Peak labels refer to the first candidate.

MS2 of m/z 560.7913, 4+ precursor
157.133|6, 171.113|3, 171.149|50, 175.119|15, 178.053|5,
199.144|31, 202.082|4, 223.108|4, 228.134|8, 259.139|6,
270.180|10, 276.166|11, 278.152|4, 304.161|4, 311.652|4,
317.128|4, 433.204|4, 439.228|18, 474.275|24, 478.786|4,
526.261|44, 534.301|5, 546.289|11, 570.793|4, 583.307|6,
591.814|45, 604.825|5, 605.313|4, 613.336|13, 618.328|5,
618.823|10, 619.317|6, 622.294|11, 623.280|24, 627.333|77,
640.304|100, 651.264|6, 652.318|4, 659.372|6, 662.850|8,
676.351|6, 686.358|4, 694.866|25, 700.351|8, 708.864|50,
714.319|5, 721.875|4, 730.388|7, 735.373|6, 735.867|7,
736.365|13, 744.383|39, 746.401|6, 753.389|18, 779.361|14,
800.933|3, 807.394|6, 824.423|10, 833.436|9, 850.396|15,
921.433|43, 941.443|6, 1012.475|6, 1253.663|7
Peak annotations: 640.30 is y5+, 627.33 is b11++, 708.86 is b12++, 591.81 is b10++, 526.26 is y4+, 744.38 is b13++, 623.28 is y5-NH3+, 439.23 is y3+, 753.39 is y6+, 175.12 is y1+, 736.37 is y6-NH3+, 276.17 is y2+, 622.29 is y5-H2O+, 618.82 is b11-NH3++, 824.42 is y7+, 700.35 is b12-NH3++, 228.13 is int. LN, 1253.66 is b11+, 735.87 is b13-NH3++, 807.39 is y7-NH3+, 583.31 is b10-NH3++, 259.14 is y2-NH3+, 735.37 is y6-H2O+, 618.33 is b11-H2O++, 534.30 is b9++, 202.08 is int. NS, 311.65 is y5-H2O++
Putative peptide: KLNIARNEQDAYAINSYTR (prob. 99%)
Modifications: none
Elemental formula: C96H154N30O32
Bond coverage: 10 of 18
Protein match: Acetyl-CoA acetyltransferase, mitochondrial (ACAT1, P24752)
Protein positions: 203-221
Organism: Homo sapiens
Precursor neutral mass: 2239.136 Da

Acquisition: The study's record names Homo sapiens and Mus musculus. Protein digestion was performed with trypsin. Spectra were acquired on Q Exactive.